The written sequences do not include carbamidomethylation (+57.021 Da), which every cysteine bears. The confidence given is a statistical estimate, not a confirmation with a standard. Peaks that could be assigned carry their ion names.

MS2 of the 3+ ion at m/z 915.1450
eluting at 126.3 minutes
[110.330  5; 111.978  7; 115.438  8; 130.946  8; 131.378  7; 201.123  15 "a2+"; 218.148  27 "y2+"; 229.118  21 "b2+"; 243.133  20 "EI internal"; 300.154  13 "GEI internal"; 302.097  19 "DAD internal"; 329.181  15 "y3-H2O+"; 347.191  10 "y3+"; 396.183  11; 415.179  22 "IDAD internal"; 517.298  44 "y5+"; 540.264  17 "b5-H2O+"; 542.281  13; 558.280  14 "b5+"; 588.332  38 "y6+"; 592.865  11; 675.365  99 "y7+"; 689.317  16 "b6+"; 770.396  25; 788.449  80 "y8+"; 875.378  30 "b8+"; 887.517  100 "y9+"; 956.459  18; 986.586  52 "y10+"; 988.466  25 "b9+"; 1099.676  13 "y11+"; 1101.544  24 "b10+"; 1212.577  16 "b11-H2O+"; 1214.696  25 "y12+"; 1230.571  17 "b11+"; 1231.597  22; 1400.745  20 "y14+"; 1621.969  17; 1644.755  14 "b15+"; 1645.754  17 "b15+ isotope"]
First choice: VEDTLMGEILEIDADLVVLSAGLEAK
Confidence: 0.99
PTMs: none
Formula: C120H203N27O43S
Calculated monoisotopic mass: 2742.4249 Da
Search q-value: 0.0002
Taxon: Methanococcus maripaludis
Observed mass: 2742.413 Da

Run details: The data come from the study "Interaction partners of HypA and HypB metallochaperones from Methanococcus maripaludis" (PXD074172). Derived from Methanococcus maripaludis. Recorded for this sample: material: Strep-Tactin affinity-purified protein complexes. Proteolysis was carried out with trypsin. MS instrument: Orbitrap Fusion Lumos.